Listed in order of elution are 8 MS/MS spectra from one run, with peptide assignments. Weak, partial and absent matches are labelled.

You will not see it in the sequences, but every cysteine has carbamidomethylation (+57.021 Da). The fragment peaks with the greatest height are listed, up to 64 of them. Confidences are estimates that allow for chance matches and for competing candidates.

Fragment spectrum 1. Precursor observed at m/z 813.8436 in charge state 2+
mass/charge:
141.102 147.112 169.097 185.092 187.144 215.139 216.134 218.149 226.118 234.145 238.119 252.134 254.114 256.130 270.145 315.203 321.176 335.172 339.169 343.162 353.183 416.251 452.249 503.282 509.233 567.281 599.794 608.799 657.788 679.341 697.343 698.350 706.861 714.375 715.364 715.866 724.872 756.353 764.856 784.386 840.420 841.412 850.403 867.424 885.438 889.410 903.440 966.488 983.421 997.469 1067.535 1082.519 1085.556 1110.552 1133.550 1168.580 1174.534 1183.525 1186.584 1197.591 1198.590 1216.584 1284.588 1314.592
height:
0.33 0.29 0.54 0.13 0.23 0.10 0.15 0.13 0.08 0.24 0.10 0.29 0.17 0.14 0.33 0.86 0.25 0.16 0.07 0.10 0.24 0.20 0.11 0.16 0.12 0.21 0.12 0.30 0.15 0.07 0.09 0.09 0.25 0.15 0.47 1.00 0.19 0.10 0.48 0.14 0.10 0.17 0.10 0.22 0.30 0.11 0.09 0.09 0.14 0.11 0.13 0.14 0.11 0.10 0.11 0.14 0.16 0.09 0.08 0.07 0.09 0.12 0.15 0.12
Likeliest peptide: TLT[Phospho]S[Phospho]GSRESNISSK
Confidence: 0.30
Could also be: TLT[Phospho]SGSRES[Phospho]NISSK (confidence 0.25); TLT[Phospho]SGS[Phospho]RESNISSK (confidence 0.15); TLT[Phospho]SGSRESNIS[Phospho]SK (confidence 0.10); another sequence or form (confidence 0.20)
Precursor neutral mass: 1625.673 Da
Peak assignments (top candidate):
- 764.856: precursor-H3PO4²⁺
- 147.112: y1
- 321.176: y3
- 234.145: y2
- 187.144: a2
- 567.281: y11-H3PO4²⁺
- 416.251: y4-H2O
- 657.788: y12-H3PO4²⁺
- 216.134: y2-H2O
- 1314.592: y12-H3PO4
- 1133.550: y11-H3PO4
- 215.139: b2
- 903.440: y8-NH3

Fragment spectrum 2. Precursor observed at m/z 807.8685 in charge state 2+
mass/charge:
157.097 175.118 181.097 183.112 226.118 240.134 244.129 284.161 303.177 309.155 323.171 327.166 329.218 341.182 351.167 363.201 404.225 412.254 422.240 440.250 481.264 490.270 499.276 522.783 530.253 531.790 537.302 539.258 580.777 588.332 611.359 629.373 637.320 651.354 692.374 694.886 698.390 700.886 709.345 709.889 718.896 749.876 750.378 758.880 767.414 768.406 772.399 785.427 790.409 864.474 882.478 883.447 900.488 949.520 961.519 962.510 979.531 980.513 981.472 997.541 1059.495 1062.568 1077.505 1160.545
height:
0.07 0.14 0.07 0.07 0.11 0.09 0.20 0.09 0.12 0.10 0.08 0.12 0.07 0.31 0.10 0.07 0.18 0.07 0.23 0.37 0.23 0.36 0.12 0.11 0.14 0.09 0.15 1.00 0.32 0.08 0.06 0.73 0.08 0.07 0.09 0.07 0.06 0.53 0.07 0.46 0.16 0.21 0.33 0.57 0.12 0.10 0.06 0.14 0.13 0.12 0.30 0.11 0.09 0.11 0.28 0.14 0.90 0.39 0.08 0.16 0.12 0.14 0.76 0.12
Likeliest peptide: VGSLT[Phospho]PPSS[Phospho]PKTQR
Confidence: 0.95
Could also be: -
Matched intensity: 54%
Bonds covered: 7 of 13
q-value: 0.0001
Precursor neutral mass: 1613.722 Da
Peak assignments:
- 539.258: y9²⁺
- 979.531: y9-H3PO4
- 1077.505: y9
- 629.373: y5
- 758.880: precursor-H3PO4²⁺
- 440.250: b5-H3PO4
- 490.270: y9-H3PO4²⁺
- 580.777: y10-H3PO4²⁺
- 882.478: y8-H3PO4
- 244.129: b3
- 404.225: y3
- 537.302: b6-H3PO4
- 785.427: y7-H3PO4
- 175.118: y1
- 530.253: y9-H2O²⁺
- 1160.545: y10-H3PO4
- 303.177: y2
- 1059.495: y9-H2O
- 226.118: b3-H2O
- 637.320: y11-H3PO4²⁺
- 709.345: y13-H3PO4²⁺
- 157.097: b2
- 698.390: y6-H3PO4
- 611.359: y5-H2O

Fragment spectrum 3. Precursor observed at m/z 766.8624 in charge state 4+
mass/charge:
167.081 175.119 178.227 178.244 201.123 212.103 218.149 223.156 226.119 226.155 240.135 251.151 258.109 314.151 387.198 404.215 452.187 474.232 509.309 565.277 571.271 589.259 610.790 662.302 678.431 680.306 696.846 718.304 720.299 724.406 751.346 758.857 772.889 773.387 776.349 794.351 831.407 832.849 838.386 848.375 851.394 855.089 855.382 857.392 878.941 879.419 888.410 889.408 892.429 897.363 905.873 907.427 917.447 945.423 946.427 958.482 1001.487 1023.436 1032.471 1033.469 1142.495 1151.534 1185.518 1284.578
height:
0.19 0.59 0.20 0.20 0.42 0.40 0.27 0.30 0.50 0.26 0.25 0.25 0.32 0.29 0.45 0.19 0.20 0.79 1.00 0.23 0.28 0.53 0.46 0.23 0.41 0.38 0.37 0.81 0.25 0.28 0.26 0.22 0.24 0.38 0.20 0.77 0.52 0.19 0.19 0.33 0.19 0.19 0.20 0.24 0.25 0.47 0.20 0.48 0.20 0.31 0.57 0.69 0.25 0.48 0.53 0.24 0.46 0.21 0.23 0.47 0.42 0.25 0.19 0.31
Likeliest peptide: EHANIDAQSGSQAPNPSTTISPGKS[Phospho]PPPAK
Confidence: 0.15
Could also be: EHANIDAQSGSQAPNPSTTIS[Phospho]PGKSPPPAK (confidence 0.15); EHANIDAQSGSQAPNPS[Phospho]TTISPGKSPPPAK (confidence 0.05); another sequence or form (confidence 0.65)
Precursor neutral mass: 3063.420 Da
Peak assignments (top candidate):
- 509.309: y5
- 945.423: b19-NH3²⁺
- 201.123: y2-NH3
- 680.306: b6
- 773.387: y15²⁺+i
- 218.149: y2
- 751.346: b7
- 958.482: y9
- 772.889: y15²⁺
- 565.277: b5
- 662.302: b6-H2O
- 1023.436: b10
- 452.187: b4

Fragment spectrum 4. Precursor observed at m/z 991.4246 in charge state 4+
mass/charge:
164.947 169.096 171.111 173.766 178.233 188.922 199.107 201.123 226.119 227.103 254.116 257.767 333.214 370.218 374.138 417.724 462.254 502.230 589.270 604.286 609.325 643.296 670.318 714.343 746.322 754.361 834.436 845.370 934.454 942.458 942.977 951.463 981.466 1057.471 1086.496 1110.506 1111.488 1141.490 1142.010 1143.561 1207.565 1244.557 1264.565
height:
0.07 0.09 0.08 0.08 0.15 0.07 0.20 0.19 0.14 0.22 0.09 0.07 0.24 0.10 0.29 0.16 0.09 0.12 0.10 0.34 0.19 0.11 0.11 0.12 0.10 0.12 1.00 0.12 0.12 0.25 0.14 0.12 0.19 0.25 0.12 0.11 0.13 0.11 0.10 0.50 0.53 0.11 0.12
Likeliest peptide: DLKGPSSQEDESGGLEDS[Phospho]PDRGACSTPEM[Oxidation]PQFESVK
Confidence: 0.55
Could also be: DLKGPSSQEDES[Phospho]GGLEDSPDRGACSTPEM[Oxidation]PQFESVK (confidence 0.15); DLKGPSSQEDESGGLEDSPDRGACST[Phospho]PEM[Oxidation]PQFESVK (confidence 0.10); DLKGPSSQEDESGGLEDSPDRGACS[Phospho]TPEM[Oxidation]PQFESVK (confidence 0.10)
Precursor neutral mass: 3961.669 Da
Peak assignments (top candidate):
- 834.436: y7
- 1207.565: y10
- 1143.561: y10-CH4SO
- 604.286: y10²⁺
- 374.138: internal PEM[Oxidation]
- 942.458: b9
- 1057.471: b10
- 333.214: y3
- 227.103: internal PE
- 199.107: b4-NH3²⁺
- 201.123: a2
- 981.466: y8
- 609.325: y5
- 417.724: y7²⁺
- 226.119: internal PQ
- 502.230: internal PQFE
- 1110.506: y9
- 746.322: internal PEM[Oxidation]PQF
- 462.254: y4
- 171.111: internal GL

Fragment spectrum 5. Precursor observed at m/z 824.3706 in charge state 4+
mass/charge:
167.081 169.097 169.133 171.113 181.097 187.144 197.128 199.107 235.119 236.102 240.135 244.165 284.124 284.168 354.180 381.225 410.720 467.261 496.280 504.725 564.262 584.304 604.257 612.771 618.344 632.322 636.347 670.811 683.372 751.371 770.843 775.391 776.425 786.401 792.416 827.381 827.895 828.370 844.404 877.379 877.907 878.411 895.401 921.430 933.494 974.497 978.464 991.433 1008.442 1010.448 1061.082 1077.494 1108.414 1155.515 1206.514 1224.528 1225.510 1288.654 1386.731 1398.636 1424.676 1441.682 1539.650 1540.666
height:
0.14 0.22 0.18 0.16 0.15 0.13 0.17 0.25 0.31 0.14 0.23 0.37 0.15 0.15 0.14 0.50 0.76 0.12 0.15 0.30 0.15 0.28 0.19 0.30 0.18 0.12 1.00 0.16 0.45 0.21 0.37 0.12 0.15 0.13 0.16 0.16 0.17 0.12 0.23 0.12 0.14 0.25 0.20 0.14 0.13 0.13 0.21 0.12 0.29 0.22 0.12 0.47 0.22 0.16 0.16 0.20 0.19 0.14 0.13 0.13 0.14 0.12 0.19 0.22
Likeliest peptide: TPSELHNDNFSLSTIAEGS[Phospho]HPNDDPSAPHK
Confidence: 0.90
Could also be: -
Matched intensity: 50%
Bonds covered: 9 of 29
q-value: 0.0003
Precursor neutral mass: 3293.453 Da
Peak assignments:
- 636.347: y6
- 381.225: y3
- 1077.494: y10
- 770.843: y15-H3PO4²⁺
- 235.119: internal HP
- 612.771: b11-H2O²⁺
- 504.725: b9²⁺
- 1008.442: b9
- 878.411: y17-H3PO4²⁺+i
- 199.107: b2
- 1540.666: y15-H3PO4
- 169.097: internal AP
- 751.371: y7
- 1224.528: b11-H2O
- 1225.510: b11-NH3
- 1539.650: y28-H2O²⁺
- 618.344: y6-H2O
- 670.811: y13-H3PO4²⁺
- 171.113: a2
- 1206.514: b22-NH3²⁺
- 1155.515: b10
- 827.381: y16-H3PO4²⁺
- 284.168: y2
- 181.097: b2-H2O
- 877.907: y17-H3PO4²⁺
- 921.430: y18-H3PO4²⁺
- 877.379: y24³⁺

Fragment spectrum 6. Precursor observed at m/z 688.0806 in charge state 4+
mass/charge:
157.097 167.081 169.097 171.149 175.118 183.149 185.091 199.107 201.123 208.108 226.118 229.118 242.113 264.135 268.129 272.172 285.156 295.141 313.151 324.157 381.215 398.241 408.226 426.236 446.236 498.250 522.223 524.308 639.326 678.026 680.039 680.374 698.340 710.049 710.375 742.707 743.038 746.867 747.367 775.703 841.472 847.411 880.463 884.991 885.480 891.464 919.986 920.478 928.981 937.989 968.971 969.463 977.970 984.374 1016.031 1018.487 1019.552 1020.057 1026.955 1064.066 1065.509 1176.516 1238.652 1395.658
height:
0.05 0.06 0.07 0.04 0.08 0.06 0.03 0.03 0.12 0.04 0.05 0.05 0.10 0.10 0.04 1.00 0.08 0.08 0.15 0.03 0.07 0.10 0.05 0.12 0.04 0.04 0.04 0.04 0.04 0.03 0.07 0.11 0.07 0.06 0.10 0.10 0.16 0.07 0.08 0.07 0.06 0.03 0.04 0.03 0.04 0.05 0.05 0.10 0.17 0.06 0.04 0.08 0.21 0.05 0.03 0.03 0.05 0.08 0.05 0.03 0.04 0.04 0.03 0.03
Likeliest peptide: SGPALPPEGTLARS[Phospho]PS[Phospho]IDSIQKDPR
Confidence: 0.30
Could also be: SGPALPPEGTLARS[Phospho]PSIDS[Phospho]IQKDPR (confidence 0.25); SGPALPPEGT[Phospho]LARS[Phospho]PSIDSIQKDPR (confidence 0.15); SGPALPPEGTLARSPS[Phospho]IDS[Phospho]IQKDPR (confidence 0.10); another sequence or form (confidence 0.20)
Precursor neutral mass: 2748.293 Da
Peak assignments (top candidate):
- 272.172: y2
- 313.151: b4
- 426.236: b5
- 242.113: b3
- 398.241: a5
- 747.367: b15-H2O²⁺
- 285.156: a4
- 295.141: b4-H2O
- 175.118: y1
- 408.226: b5-H2O
- 226.118: internal GPA
- 324.157: internal PPE
- 847.411: b17-H3PO4²⁺

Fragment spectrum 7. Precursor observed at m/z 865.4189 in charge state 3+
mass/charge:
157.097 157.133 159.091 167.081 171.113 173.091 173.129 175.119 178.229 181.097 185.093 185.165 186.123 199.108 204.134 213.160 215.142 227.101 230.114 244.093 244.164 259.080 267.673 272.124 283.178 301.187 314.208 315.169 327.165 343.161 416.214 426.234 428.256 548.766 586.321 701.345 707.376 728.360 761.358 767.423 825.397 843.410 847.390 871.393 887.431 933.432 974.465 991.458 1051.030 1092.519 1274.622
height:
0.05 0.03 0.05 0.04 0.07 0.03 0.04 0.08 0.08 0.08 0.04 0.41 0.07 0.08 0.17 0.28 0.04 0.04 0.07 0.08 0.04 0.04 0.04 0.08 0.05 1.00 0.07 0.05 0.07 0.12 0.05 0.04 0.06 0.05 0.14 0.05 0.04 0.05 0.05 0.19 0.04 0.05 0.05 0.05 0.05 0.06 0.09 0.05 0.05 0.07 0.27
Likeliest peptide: VLTPTQVM[Oxidation]NRPSS[Phospho]ISWDGLDPGK
Confidence: 0.40
Could also be: VLTPTQVM[Oxidation]NRPS[Phospho]SISWDGLDPGK (confidence 0.30); VLTPT[Phospho]QVM[Oxidation]NRPSSISWDGLDPGK (confidence 0.10); another sequence or form (confidence 0.20)
Precursor neutral mass: 2593.235 Da
Peak assignments (top candidate):
- 301.187: y3
- 185.165: a2
- 213.160: b2
- 204.134: y2
- 586.321: y6
- 974.465: y9
- 199.108: internal TP
- 181.097: internal TP-H2O
- 186.123: y2-H2O
- 314.208: b3
- 171.113: internal GL
- 327.165: internal PTQ
- 230.114: internal TQ
- 701.345: y7
- 887.431: y8
- 159.091: imm. W
- 416.214: y4
- 283.178: y3-H2O
- 157.097: internal PS-CO
- 426.234: internal PTQV
- 185.093: internal PS
- 167.081: internal PS-H2O

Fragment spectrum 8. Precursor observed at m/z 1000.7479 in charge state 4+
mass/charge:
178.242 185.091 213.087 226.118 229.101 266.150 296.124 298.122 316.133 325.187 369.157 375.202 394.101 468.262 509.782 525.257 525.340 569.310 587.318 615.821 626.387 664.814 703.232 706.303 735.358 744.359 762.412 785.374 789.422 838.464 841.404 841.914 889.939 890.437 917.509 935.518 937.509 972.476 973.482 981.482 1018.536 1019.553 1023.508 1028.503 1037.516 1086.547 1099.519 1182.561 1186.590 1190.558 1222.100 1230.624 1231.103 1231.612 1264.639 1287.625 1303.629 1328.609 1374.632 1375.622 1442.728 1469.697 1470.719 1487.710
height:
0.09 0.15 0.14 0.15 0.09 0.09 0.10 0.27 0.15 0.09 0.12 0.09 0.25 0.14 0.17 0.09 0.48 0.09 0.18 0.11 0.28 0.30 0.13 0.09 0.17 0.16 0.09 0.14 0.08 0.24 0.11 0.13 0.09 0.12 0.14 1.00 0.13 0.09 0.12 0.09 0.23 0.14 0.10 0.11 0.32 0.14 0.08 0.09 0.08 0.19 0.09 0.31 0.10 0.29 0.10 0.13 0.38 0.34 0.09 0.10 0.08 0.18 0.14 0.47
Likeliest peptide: IPQEPRPSPEGDPSPPPPPTPMSALVPDT[Phospho]PPDTPPALK
Confidence: 0.90
Could also be: -
Matched intensity: 68%
Bonds covered: 12 of 37
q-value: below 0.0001
Precursor neutral mass: 3998.962 Da
Peak assignments:
- 935.518: y9
- 525.340: y5
- 1487.710: b14
- 1303.629: b12
- 1328.609: y12
- 1037.516: b20²⁺
- 1230.624: y12-H3PO4
- 664.814: y12²⁺
- 626.387: y6
- 298.122: internal PMS-H2O
- 394.101: internal PDT[Phospho]
- 838.464: y8
- 1469.697: b14-H2O
- 587.318: internal PPPPPT
- 509.782: y10-H3PO4²⁺
- 735.358: b14-H2O²⁺
- 744.359: b14²⁺
- 185.091: internal PS
- 316.133: internal PMS
- 226.118: internal PQ
- 468.262: y9²⁺
- 917.509: y9-H2O
- 213.087: internal DP
- 703.232: internal PDT[Phospho]PPD
- 890.437: b17²⁺+i
- 1028.503: b20-H2O²⁺
- 615.821: y12-H3PO4²⁺
- 841.404: b16²⁺
- 229.101: internal PM
- 266.150: internal PPA
- 972.476: y37⁴⁺
- 889.939: b17²⁺
- 1099.519: y10-NH3
- 1442.728: b28²⁺

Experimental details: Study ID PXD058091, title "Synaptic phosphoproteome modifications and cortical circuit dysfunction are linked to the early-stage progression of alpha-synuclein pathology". organism=Mus musculus. The sample: strain: C57; material: sensorimotor cortex homogenate; treatment: alpha-synuclein preformed fibrils; time: 3 months post-injection; extract: phosphopeptide enrichment (PolyMAC). Digest: trypsin. The instrument was Orbitrap Fusion Lumos, and the fragmentation method was HCD.